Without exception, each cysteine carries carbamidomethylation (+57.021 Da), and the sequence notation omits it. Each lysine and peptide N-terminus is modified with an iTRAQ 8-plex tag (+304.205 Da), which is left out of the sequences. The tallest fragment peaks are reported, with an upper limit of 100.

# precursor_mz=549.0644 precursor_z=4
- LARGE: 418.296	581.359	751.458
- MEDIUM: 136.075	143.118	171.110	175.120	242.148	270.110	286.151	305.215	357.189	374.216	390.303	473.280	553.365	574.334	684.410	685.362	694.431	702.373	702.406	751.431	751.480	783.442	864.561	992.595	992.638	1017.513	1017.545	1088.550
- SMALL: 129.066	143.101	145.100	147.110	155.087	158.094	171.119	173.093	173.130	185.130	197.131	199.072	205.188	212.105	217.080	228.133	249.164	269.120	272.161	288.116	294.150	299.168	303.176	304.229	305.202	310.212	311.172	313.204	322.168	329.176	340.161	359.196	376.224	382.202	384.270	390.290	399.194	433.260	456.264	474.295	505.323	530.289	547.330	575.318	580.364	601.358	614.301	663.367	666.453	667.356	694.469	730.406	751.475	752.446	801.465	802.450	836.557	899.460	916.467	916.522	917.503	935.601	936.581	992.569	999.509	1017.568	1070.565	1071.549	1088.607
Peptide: LYIGLAGLATDVQTVAQR
Assignment confidence: very strong, 99%
Elemental formula: C91[13C]7H165N26[15N]O29 | Intensity explained: 60% | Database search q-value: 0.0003 | Order not fixed by the main ion series: V12-Q13
Interpreted peaks:
418.296  b1
581.359  b2
751.458  b4
574.334  y5
374.216  y3
864.561  b5
136.075  immonium Y
992.595  b7
553.365  a2
473.280  y4
685.362  y6-NH3
175.120  y1
694.431  b3
1088.550  y10
357.189  y3-NH3
242.148  int(GLA)
305.215  tag ion
1017.545  y9
286.151  y2-NH3
390.303  a1
783.442  y7-H2O
801.465  y7
916.467  y8
935.601  b6
158.094  y1-NH3
836.557  a5
303.176  y2
666.453  a3
999.509  y9-H2O
899.460  y8-NH3
228.133  int(VQ)
299.168  int(VAQ)
173.093  int(AT)
1071.549  y10-NH3
217.080  int(TD)
129.066  int(AG)
456.264  y4-NH3
1070.565  y10-H2O
272.161  int(TVA)
199.072  int(TD-H2O)

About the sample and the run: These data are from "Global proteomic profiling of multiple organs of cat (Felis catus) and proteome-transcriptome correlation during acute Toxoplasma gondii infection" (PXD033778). This one is from Felis catus. Sample details: time: 7 days post-infection. The digest was prepared with trypsin. Acquisition instrument: TripleTOF 5600.